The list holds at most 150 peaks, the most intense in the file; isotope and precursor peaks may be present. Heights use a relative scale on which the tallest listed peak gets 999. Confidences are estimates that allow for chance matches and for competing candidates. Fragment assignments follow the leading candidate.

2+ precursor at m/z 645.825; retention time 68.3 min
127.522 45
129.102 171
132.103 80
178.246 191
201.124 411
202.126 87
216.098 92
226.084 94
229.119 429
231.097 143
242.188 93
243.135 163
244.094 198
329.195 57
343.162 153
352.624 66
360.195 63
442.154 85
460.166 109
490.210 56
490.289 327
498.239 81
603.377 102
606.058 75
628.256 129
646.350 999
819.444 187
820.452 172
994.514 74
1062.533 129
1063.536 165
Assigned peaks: y1 (132.10), y4 (490.29), y5 (603.38), y7 (819.44), y9 (1062.53), b2 (229.12), b3 (343.16), y2-H2O (243.14), a2 (201.12), int. EN-CO (216.10), int. EN-H2O (226.08), int. TE (231.10), int. IK (242.19), int. EN (244.09), int. ENES (460.17), a2 M+1 (202.13), y7 M+1 (820.45), y9 M+1 (1063.54)
Match: VENESEIKTEL - 0.99
Modified residues: none | Molecular formula: C54H91N13O23 | Backbone bonds with an ion: 6 of 10 | Protein: Hypoxia up-regulated protein 1 (CELE_T24H7.2, Q22758) | Position in protein: 915-925 | Order not fixed by the main ion series: V1-E2, S5-E6, K8-E10

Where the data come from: The sample comes from Caenorhabditis elegans. Conditions of this sample: material: whole body; genotype: wild type; treatment: Escherichia coli OP50 (control); time: 12 h post L4 (young adult); medium: peptone-free medium plates. Enzymatic digestion was performed using trypsin. MS instrument: Orbitrap Fusion Lumos | fragmentation: HCD.